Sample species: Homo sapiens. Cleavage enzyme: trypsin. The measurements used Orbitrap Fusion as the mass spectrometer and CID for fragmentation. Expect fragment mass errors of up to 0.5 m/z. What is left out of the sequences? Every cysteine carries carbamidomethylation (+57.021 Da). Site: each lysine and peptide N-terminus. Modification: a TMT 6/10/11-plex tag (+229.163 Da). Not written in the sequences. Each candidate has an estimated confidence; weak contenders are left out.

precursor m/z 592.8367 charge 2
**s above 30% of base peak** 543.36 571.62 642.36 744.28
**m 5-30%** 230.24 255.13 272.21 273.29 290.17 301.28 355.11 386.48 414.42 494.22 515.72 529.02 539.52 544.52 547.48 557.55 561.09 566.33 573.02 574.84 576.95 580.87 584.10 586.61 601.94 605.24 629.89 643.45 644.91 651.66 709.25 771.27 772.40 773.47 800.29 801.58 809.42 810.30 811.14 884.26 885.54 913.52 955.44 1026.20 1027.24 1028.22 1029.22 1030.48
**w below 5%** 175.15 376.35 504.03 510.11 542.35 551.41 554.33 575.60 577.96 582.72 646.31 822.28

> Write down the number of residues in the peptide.
8 residues.

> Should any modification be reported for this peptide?
None.

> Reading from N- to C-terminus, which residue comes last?
R, arginine.

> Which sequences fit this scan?
  AIEPCLPR 0.99

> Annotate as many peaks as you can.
[(175.15, "y1"), (255.13, "y2-NH3"), (272.21, "y2"), (301.28, "b1"), (414.42, "b2"), (543.36, "b3"), (544.52, "b3 iso1"), (584.10, "prec-H2O 2+"), (642.36, "y5"), (643.45, "y5 iso1"), (771.27, "y6"), (800.29, "b5"), (884.26, "y7"), (885.54, "a6"), (913.52, "b6")]

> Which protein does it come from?
Growth arrest-specific protein 1 (GAS1, P54826), residues 142 to 149.

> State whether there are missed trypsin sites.
None were missed.

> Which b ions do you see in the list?
b1, b2, b3, b5 and b6.

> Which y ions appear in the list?
y1, y2, y5, y6 and y7.